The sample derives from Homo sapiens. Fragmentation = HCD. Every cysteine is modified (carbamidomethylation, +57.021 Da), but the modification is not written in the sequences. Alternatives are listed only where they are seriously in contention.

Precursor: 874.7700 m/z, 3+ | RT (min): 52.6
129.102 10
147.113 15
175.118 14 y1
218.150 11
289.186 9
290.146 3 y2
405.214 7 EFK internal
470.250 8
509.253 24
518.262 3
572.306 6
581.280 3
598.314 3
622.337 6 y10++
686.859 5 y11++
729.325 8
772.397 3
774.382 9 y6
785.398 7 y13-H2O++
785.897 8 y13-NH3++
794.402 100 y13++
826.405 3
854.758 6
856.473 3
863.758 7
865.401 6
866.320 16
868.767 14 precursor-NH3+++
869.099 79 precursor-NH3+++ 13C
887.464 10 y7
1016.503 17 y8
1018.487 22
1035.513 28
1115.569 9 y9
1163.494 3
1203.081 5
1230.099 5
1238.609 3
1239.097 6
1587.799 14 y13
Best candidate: (carb)-NTEFKNTRTNEKVELQELNDR picked at isotope +1
Probability correct: 0.85
Alternatives: other (0.15)
Modified residues: carbamylation on the N-terminus
Calculated mass: 2620.2841 Da
Organism: Homo sapiens
Measured neutral mass: 2621.288 Da (M+1 peak)